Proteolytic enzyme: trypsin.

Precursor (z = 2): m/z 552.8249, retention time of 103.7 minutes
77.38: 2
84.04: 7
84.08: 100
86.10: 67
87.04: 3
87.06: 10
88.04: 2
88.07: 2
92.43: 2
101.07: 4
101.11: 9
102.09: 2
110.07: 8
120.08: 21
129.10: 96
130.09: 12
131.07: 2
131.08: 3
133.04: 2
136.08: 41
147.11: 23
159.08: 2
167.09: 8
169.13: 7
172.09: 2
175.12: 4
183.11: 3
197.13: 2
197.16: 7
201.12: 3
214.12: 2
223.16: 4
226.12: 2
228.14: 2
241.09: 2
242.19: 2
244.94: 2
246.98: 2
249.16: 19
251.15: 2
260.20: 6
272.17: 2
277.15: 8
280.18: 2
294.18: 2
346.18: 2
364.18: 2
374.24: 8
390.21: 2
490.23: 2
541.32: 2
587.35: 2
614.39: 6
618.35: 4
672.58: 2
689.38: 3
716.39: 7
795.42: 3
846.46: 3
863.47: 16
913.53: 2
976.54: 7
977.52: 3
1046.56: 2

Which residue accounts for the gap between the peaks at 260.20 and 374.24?
Observed difference: 114.04. Matching residue: asparagine (N). Residue mass: 114.04.

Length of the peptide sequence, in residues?
Length: 9 residues.

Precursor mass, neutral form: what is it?
1103.635 Da, the result of (m/z minus 1.00728) times 2.

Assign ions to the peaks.
147.11 (y1 +K), 260.20 (y2 +I), 374.24 (y3 +N), 587.35 (y5 +NV), 294.18 (y5++), 716.39 (y6 +E), 863.47 (y7 +F), 976.54 (y8 +L), 242.19 (b2 +KL), 129.10 (y1-H2O), 130.09 (y1-NH3), 101.11 (a1), 490.23 (FENV internal), 84.04 (Imm-E-H2O), 84.08 (Imm-K-NH3), 86.10 (Imm-L/I), 87.06 (Imm-N), 120.08 (Imm-F)

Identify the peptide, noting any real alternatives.
KLFENVNIK
Match confidence: almost certain, 99%

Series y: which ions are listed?
y1, y2, y3, y5, y6, y7 and y8.

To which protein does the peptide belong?
Probable ATP-binding protein YbiT (B0X41_02660, A0AB36KGP9, Helicobacter pylori), residues 15 to 23; it is shared, with other genes numbering 33.